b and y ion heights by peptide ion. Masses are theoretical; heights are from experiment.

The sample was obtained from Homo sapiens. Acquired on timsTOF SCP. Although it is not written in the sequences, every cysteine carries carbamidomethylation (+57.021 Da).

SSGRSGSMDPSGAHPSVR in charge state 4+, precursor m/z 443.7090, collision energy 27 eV
229.64 82 y4++
232.09 76 b3
274.19 29 y2
298.17 188 y5++
333.69 70 y6++
361.22 175 y3
362.20 178 y7++
388.19 90 b4
405.71 335 y8++
433.18 63 b9++
454.24 342 y9++
458.27 999 y4
475.23 103 b5
511.75 234 y10++
532.25 236 b6
577.27 86 y11++
589.25 92 b13++
595.33 271 y5
619.28 347 b7
620.79 47 y12++
666.37 204 y6
706.30 84 b15++
723.39 414 y7
750.32 97 b8
810.42 325 y8
865.35 68 b9
907.47 28 y9
962.40 53 b10

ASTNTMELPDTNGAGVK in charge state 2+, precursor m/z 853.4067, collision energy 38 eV
374.17 397 b4
431.26 375 y5
475.21 238 b5
606.26 999 b6
735.30 238 b7
848.38 556 b8
858.43 227 y9
971.52 250 y10

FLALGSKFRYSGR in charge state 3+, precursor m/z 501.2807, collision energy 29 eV
261.16 410 b2
319.17 397 y3
319.67 515 y5++
332.20 236 b3
457.25 329 y7++
482.24 217 y4
500.77 589 y8++
529.28 999 y9++
585.82 627 y10++
589.33 254 b6
621.34 987 y11++
638.34 304 y5
677.88 502 y12++
717.43 366 b7
913.50 56 y7

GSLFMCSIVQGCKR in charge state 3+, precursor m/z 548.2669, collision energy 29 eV
303.21 333 y2
430.74 371 y7++
463.24 619 y3
474.26 752 y8++
520.27 999 y4
554.27 714 y9++
619.79 818 y10++
648.32 818 y5
693.33 590 y11++
747.39 181 y6
749.87 657 y12++
860.48 352 y7
1107.54 666 y9

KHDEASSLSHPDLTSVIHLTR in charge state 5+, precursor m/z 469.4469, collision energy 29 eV
276.17 709 y2
378.17 297 b7++
381.19 135 b3
389.25 817 y3
510.23 391 b4
526.31 999 y4
581.27 155 b5
626.36 358 y11++
639.39 223 y5
652.80 371 b12++
668.30 364 b6
738.46 175 y6
755.33 169 b7
825.49 270 y7
1039.63 223 y9

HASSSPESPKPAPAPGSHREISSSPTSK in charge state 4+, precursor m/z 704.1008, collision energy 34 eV
432.25 743 y4
519.28 858 y5
735.37 666 y14++
783.33 525 b8
854.93 692 y17++
903.46 999 y18++

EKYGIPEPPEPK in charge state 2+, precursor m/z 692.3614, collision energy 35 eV
244.17 592 y2
258.14 485 b2
373.21 989 y3
421.21 184 b3
470.26 495 y4
478.23 737 b4
567.31 534 y5
591.31 912 b5
688.37 679 b6
696.36 359 y6
793.41 999 y7
817.41 204 b7
963.51 369 y9
1126.58 795 y10
1140.56 194 b10